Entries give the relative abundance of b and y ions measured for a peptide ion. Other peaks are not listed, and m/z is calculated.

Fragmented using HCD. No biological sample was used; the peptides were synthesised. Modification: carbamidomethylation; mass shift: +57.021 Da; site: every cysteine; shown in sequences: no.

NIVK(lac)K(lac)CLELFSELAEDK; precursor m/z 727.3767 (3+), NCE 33
147.113/10 [y(1)]
228.134/45 [b(2)]
262.140/34 [y(2)]
288.155/1 [y(5)++]
327.203/22 [b(3)]
364.221/8 [b(5)++]
391.182/24 [y(3)]
462.219/51 [y(4)]
469.727/2 [y(8)++]
527.319/30 [b(4)]
575.304/38 [y(5)]
621.842/1 [b(9)++]
704.346/27 [y(6)]
727.435/37 [b(5)]
791.378/100 [y(7)]
938.447/97 [y(8)]
1051.531/49 [y(9)]
1180.573/27 [y(10)]
1293.657/7 [y(11)]

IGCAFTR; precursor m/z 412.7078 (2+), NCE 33
171.113/10 [b(2)]
175.119/50 [y(1)]
276.167/6 [y(2)]
327.655/2 [y(5)++]
331.143/5 [b(3)]
423.235/17 [y(3)]
494.272/29 [y(4)]
654.303/26 [y(5)]
711.324/100 [y(6)]

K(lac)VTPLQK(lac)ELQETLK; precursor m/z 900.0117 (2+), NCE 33
147.113/22 [y(1)]
260.197/27 [y(2)]
300.192/60 [b(2)]
361.245/14 [y(3)]
401.239/100 [b(3)]
490.287/16 [y(4)]
594.827/3 [y(9)++]
618.346/12 [y(5)]
699.896/28 [y(11)++]
731.430/22 [y(6)]
750.419/20 [y(12)++]
860.472/27 [y(7)]
1060.589/36 [y(8)]
1188.647/25 [y(9)]
1301.731/13 [y(10)]
1398.784/94 [y(11)]
1499.832/44 [y(12)]
1598.900/4 [y(13)]

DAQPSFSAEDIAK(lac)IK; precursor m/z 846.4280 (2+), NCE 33
147.113/44 [y(1)]
187.071/50 [b(2)]
260.197/22 [y(2)]
315.130/22 [b(3)]
460.313/25 [y(3)]
531.350/28 [y(4)]
597.324/9 [y(10)++]
644.434/42 [y(5)]
689.367/20 [y(12)++]
759.461/20 [y(6)]
888.504/32 [y(7)]
959.541/26 [y(8)]
1046.573/54 [y(9)]
1193.641/29 [y(10)]
1280.673/25 [y(11)]
1377.726/100 [y(12)]

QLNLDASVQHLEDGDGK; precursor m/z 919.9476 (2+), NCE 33
147.113/32 [y(1)]
204.134/62 [y(2)]
242.150/41 [b(2)]
356.193/44 [b(3)]
376.183/43 [y(4)]
491.210/48 [y(5)]
620.252/43 [y(6)]
628.299/13 [y(12)++]
733.336/49 [y(7)]
870.395/67 [y(8)]
998.454/26 [y(9)]
1097.522/37 [y(10)]
1184.554/46 [y(11)]
1255.591/76 [y(12)]
1370.618/100 [y(13)]
1483.702/27 [y(14)]
1597.745/48 [y(15)]

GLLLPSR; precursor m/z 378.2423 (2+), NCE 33
171.113/27 [b(2)]
175.119/37 [y(1)]
236.648/1 [y(4)++]
262.151/5 [y(2)]
284.197/13 [b(3)]
359.204/100 [y(3)]
472.288/50 [y(4)]
585.372/53 [y(5)]

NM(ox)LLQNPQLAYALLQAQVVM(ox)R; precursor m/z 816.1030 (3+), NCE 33
175.119/32 [y(1)]
262.086/87 [b(2)]
322.154/23 [y(2)]
375.170/69 [b(3)]
421.223/38 [y(3)]
424.226/4 [y(7)++]
480.768/2 [y(8)++]
488.254/44 [b(4)]
520.291/33 [y(4)]
616.312/41 [b(5)]
648.350/49 [y(5)]
719.387/87 [y(6)]
730.355/74 [b(6)]
827.408/5 [b(7)]
847.445/100 [y(7)]
955.467/52 [b(8)]
960.530/70 [y(8)]
1068.551/20 [b(9)]
1073.614/41 [y(9)]
1139.588/53 [b(10)]
1144.651/32 [y(10)]
1302.651/6 [b(11)]
1307.714/26 [y(11)]
1373.688/15 [b(12)]
1378.751/18 [y(12)]
1486.772/4 [b(13)]
1491.835/6 [y(13)]

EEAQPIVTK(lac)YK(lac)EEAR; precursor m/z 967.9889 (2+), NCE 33
175.119/7 [y(1)]
246.156/7 [y(2)]
259.092/17 [b(2)]
330.130/6 [b(3)]
375.199/6 [y(3)]
458.188/4 [b(4)]
504.241/6 [y(4)]
704.357/8 [y(5)]
739.398/6 [y(11)++]
767.393/2 [b(7)]
867.421/16 [y(6)]
1067.537/14 [y(7)]
1068.557/5 [b(9)]
1168.584/48 [y(8)]
1267.653/39 [y(9)]
1380.737/7 [y(10)]
1477.790/100 [y(11)]
1605.848/3 [y(12)]
1676.885/2 [y(13)]

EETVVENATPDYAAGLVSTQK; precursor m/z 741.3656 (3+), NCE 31
147.113/51 [y(1)]
259.092/22 [b(2)]
275.171/9 [y(2)]
360.140/13 [b(3)]
376.219/9 [y(3)]
459.209/25 [b(4)]
463.251/49 [y(4)]
558.277/9 [b(5)]
562.320/33 [y(5)]
625.325/34 [y(12)++]
675.404/20 [y(6)]
687.320/13 [b(6)]
732.425/100 [y(7)]
801.362/7 [b(7)]
803.462/58 [y(8)]
832.910/2 [y(16)++]
872.400/13 [b(8)]
874.499/19 [y(9)]
973.447/23 [b(9)]
982.502/8 [y(19)++]
1037.563/3 [y(10)]
1152.589/34 [y(11)]
1249.642/36 [y(12)]
1350.690/3 [y(13)]
1421.727/3 [y(14)]

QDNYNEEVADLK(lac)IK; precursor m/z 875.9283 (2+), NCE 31
147.113/100 [y(1)]
244.093/100 [b(2)]
260.197/43 [y(2)]
358.136/32 [b(3)]
460.313/33 [y(3)]
494.290/58 [y(8)++]
521.199/24 [b(4)]
573.397/45 [y(4)]
688.424/33 [y(5)]
754.386/1 [y(12)++]
759.461/83 [y(6)]
811.899/6 [y(13)++]
893.327/4 [b(7)]
987.572/33 [y(8)]
1116.615/48 [y(9)]
1178.460/2 [b(10)]
1230.658/62 [y(10)]
1393.721/27 [y(11)]
1491.660/4 [b(12)]
1507.764/1 [y(12)]

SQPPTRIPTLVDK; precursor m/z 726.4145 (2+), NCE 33
147.113/61 [y(1)]
216.098/9 [b(2)]
262.140/100 [y(2)]
313.151/4 [b(3)]
361.208/47 [y(3)]
474.292/3 [y(4)]
489.772/4 [b(9)++]
575.340/2 [y(5)]
978.537/2 [b(9)]
1091.621/54 [b(10)]
1190.689/38 [b(11)]
1305.716/30 [b(12)]